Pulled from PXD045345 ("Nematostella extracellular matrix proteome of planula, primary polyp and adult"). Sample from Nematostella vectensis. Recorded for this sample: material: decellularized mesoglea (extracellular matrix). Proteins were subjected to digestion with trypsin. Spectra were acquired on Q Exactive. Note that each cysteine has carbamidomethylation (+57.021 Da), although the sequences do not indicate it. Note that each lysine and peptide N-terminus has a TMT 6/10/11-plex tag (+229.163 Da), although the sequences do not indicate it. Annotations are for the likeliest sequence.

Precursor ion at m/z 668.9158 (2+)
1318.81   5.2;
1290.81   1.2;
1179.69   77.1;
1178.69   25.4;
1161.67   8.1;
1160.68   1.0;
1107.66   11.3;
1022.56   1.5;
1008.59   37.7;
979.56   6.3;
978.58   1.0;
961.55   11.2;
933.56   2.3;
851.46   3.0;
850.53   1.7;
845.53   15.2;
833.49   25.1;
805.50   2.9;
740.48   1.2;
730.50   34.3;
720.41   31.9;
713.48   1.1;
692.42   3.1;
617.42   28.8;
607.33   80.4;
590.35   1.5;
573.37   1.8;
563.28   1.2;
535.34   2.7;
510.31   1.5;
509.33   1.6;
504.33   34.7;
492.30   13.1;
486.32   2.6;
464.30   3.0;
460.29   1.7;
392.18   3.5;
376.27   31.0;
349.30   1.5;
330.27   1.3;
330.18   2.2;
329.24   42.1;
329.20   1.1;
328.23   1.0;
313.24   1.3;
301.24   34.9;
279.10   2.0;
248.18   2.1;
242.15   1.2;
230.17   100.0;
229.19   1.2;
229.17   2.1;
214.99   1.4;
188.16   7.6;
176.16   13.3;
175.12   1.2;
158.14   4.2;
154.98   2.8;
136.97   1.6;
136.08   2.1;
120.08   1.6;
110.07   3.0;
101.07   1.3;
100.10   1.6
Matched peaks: 376.27 y1 | 504.33 y2 | 617.42 y3 | 730.50 y4 | 845.53 y5 | 1008.59 y6 | 329.24 b1 | 492.30 b2 | 607.33 b3 | 720.41 b4 | 833.49 b5 | 961.55 b6 | 486.32 y2-18 | 713.48 y4-17 | 301.24 a1 | 464.30 a2 | 692.42 a4 | 805.50 a5 | 933.56 a6 | 242.15 internal IQ | 279.10 internal YD | 392.18 internal YDI | 101.07 immonium Q | 136.08 immonium Y | 230.17 tag ion
Putative IDs:
#1 VYDIIQK, 0.99
Molecular formula: C57[13C]8H107N11[15N]2O16 | Precursor mass error: +0.2 ppm | Intensity explained: 72% | Cleavages seen: 6 of 6 | Neutral mass: 1335.817 Da